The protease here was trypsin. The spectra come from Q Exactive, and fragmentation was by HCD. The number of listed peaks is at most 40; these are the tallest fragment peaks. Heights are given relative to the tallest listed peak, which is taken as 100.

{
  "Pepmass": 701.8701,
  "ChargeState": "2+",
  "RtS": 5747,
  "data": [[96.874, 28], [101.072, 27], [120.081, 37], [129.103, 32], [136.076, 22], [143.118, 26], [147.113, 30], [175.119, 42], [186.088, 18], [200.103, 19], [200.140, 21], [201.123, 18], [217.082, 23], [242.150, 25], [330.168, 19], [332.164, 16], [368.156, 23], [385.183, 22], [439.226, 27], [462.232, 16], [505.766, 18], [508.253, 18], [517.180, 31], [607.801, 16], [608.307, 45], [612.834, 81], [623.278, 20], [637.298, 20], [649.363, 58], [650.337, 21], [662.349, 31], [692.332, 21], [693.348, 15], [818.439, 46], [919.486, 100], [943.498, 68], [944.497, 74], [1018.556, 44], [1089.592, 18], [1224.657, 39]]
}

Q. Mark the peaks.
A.
101.072: a2
129.103: y1-H2O
147.113: y1
200.103: b3
368.156: b5-NH3
385.183: b5
462.232: y5
662.349: y7
818.439: y9
919.486: y10
1018.556: y11
1089.592: y12

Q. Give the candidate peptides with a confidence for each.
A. GAANAVTGVSLGGSNK [near certain, 99%]

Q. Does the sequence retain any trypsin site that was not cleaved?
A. It has none.